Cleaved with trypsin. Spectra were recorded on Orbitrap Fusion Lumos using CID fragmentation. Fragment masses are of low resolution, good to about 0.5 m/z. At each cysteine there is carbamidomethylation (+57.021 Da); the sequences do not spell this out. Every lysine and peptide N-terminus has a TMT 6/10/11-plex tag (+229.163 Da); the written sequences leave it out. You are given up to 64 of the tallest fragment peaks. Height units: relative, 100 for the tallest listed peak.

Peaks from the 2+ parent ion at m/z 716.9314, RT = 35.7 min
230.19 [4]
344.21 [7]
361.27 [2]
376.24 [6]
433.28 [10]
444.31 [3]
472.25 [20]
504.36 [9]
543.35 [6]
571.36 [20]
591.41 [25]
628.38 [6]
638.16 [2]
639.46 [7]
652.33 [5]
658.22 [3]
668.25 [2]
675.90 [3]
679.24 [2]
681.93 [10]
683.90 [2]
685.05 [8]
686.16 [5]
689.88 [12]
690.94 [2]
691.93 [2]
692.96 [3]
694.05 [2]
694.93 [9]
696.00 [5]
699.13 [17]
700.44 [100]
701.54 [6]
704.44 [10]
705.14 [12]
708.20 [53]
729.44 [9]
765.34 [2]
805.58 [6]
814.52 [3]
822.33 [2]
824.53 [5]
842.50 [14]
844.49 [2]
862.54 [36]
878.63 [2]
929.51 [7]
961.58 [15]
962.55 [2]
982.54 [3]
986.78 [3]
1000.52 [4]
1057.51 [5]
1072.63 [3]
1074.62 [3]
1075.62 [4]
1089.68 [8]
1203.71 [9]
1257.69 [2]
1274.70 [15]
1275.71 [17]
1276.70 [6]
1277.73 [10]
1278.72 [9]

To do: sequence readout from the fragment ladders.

For the precursor at m/z 716.9314 in charge state 2+, the neutral mass is 1431.848 Da.

y ladder (C-terminus first), start = water + proton (19.018):
y1 376.24: +357.22 = K(+229.16)
y2 433.28: +57.04 = G
y3 504.36: +71.08 = A
y4 591.41: +87.05 = S
y5 704.44: +113.03 = L/I
y6 805.58: +101.14 = T
y7 862.54: +56.96 = G
y8 961.58: +99.04 = V
y9 1089.68: +128.10 = Q
Remainder from the last y ion to MH+: 343.18 = N with the terminal +229.16

b series, read from the N-terminus, beginning at a proton (1.007):
b1 344.21: +343.20 = N with the terminal +229.16
b2 472.25: +128.04 = Q
b3 571.36: +99.11 = V
b4 628.38: +57.02 = G
b5 729.44: +101.06 = T
b6 842.50: +113.06 = L/I
b7 929.51: +87.01 = S
b8 1000.52: +71.01 = A
b9 1057.51: +56.99 = G
MH+ less water exceeds the last b ion by 357.33, corresponding to K(+229.16)

Peptide: NQVGTISAGK | calculated mass: 1431.845 Da. Note that the steps do not separate L from I.

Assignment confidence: secure, 99%
Fragment ions:
708.20,precursor-H2O++
862.54,y7+
591.41,y4+
571.36,b3+
472.25,b2+
961.58,y8+
842.50,b6+
433.28,y2+
704.44,y5+
504.36,y3+
729.44,b5+
1089.68,y9+
929.51,b7+
344.21,b1+
628.38,b4+
805.58,y6+
543.35,a3+
376.24,y1+
824.53,b6-H2O+
1057.51,b9+
1000.52,b8+
982.54,b8-H2O+
444.31,a2+
1072.63,y9-NH3+
814.52,a6+
844.49,y7-H2O+
962.55,y8+ M+1